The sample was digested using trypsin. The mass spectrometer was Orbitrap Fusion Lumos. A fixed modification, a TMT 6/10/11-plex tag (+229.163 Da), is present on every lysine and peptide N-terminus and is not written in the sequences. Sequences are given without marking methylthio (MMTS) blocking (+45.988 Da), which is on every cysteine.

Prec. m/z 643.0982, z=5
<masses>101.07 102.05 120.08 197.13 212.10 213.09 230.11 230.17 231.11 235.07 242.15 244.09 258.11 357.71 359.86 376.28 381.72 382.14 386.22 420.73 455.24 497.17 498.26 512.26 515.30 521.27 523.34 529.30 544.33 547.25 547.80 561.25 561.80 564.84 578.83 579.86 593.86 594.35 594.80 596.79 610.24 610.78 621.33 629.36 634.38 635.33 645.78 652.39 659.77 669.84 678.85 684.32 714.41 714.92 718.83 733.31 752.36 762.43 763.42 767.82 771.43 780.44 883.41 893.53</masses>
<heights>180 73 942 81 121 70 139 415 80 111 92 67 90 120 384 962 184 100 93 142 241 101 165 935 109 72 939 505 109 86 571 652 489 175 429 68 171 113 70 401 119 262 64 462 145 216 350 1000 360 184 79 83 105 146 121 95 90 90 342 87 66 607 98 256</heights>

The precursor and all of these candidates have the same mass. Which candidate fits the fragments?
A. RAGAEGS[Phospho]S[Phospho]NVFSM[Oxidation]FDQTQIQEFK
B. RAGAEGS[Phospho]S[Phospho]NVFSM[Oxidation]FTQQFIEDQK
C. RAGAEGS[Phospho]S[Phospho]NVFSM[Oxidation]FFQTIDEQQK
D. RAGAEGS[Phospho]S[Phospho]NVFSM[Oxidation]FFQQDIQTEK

A; RAGAEGS[Phospho]S[Phospho]NVFSM[Oxidation]FDQTQIQEFK.

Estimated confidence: high, 99%
Fragment matches:
* 376.28 = y1+
* 523.34 = y2+
* 652.39 = y3+
* 780.44 = y4+
* 893.53 = y5+
* 714.41 = b5+
* 357.71 = b5++
* 771.43 = b6+
* 386.22 = b6++
* 610.24 = b9++
* 659.77 = b10++
* 733.31 = b11++
* 634.38 = y3-H2O+
* 762.43 = y4-H2O+
* 763.42 = y4-NH3+
* 381.72 = y4-H2O++
* 420.73 = b7-H3PO4++
* 561.25 = b9-H3PO4++
* 610.78 = b10-H3PO4++
* 684.32 = b11-H3PO4++
* 767.82 = b12-H2O++
* 212.10 = int QT-H2O
* 230.11 = int QT
* 235.07 = int SM[Oxidation]
* 242.15 = int QI
* 244.09 = int DQ
* 258.11 = int QE
* 382.14 = int FSM[Oxidation]
* 497.17 = int SM[Oxidation]FD
* 101.07 = imm Q
* 102.05 = imm E
* 120.08 = imm F
* 230.17 = whole tag